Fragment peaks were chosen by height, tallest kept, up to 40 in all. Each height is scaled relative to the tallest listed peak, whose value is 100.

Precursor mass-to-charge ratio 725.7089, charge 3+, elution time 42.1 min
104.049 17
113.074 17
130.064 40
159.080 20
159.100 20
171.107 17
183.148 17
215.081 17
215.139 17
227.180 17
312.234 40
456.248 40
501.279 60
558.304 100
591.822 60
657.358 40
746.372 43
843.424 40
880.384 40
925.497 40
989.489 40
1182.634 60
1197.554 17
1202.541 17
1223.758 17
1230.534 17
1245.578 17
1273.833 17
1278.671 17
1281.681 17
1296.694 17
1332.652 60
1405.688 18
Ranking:
1. FIEDFLEVPIEWVGTGPAR | probable
Modified residues: none; Chemical formula: C103H151N23O29; Bonds covered: 6 of 18; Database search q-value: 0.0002; Measured neutral mass: 2174.105 Da
Identified fragments: 558.304 y6; 501.279 y5; 591.822 y11^2+; 1182.634 y11; 1332.652 b11; 657.358 y7; 1281.681 y12

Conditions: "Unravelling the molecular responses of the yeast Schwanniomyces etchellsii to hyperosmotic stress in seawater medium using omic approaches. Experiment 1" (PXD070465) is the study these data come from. Proteolytic enzyme: trypsin. The instrument used was TripleTOF 6600+.